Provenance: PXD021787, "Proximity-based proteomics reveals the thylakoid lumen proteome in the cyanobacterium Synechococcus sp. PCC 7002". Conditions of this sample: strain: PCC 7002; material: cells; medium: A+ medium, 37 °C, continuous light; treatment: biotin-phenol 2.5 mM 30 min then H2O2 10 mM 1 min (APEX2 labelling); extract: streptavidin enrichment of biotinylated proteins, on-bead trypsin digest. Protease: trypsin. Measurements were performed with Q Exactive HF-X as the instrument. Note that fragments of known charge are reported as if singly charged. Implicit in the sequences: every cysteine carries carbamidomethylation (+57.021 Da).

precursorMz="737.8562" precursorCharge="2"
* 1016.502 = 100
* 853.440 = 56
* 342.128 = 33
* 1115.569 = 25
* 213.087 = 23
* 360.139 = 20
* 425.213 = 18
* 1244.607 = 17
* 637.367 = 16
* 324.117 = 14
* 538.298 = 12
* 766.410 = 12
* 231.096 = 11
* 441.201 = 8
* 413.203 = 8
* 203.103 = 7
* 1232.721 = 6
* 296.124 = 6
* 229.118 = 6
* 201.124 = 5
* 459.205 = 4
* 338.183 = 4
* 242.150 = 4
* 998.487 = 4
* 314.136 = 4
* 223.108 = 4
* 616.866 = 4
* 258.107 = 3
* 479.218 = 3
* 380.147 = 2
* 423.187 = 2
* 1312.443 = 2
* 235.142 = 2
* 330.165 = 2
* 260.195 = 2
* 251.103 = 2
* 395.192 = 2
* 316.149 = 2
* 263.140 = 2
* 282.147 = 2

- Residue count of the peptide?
  Length: 12 residues.

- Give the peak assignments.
  338.183 y2 | 425.213 y3 | 538.298 y4 | 637.367 y5 | 766.410 y6 | 853.440 y7 | 1016.502 y8 | 1115.569 y9 | 1244.607 y10 | 231.096 b2 | 360.139 b3 | 459.205 b4 | 998.487 y8-H2O | 213.087 b2-H2O | 342.128 b3-H2O | 441.201 b4-H2O | 203.103 a2 | 201.124 IS internal | 223.108 YS-CO internal | 229.118 EV internal | 235.142 VY-CO internal | 251.103 YS internal | 263.140 VY internal | 316.149 SEV internal | 330.165 TEV internal

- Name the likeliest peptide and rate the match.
  ETEVYSEVISYR (secure, 99%)

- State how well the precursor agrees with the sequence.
  The calculated m/z is 737.8566, so the error is -0.6 ppm.

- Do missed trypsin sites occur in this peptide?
  Zero missed sites.

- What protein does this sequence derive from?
  GMP synthase [glutamine-hydrolyzing] (guaA, B1XLR5, Picosynechococcus sp.), residues 46 to 57.